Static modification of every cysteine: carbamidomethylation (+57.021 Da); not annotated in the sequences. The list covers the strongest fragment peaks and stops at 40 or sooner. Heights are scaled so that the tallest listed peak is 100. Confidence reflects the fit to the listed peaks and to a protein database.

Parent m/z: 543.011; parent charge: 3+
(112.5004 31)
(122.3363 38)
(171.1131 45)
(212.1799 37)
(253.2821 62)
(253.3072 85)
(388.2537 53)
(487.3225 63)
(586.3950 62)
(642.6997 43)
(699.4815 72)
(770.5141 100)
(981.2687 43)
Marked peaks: y4 = 388.2537; y5 = 487.3225; y6 = 586.3950; y7 = 699.4815; y8 = 770.5141; b2 = 171.1131
Best match: VAIPSYLIALVVGALK
Chance of being right: 90%
Modifications: none
Explained intensity: 54%
Bond coverage: 6 of 15
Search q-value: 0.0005
Source protein: Leukotriene A(4) hydrolase (NEMVEDRAFT_v1g247046, A7SS27)
Position in protein: 194-209
Protein's organism: Nematostella vectensis
Observed mass: 1626.011 Da
Residues whose order the peaks leave open: V1-A2, I3-I8, G13-K16

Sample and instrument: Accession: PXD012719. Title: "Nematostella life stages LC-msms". Source organism: Nematostella vectensis. Protein digestion was performed with trypsin. The spectra were recorded on Q Exactive. The software merged each recognised isotope cluster into one peak at charge 1.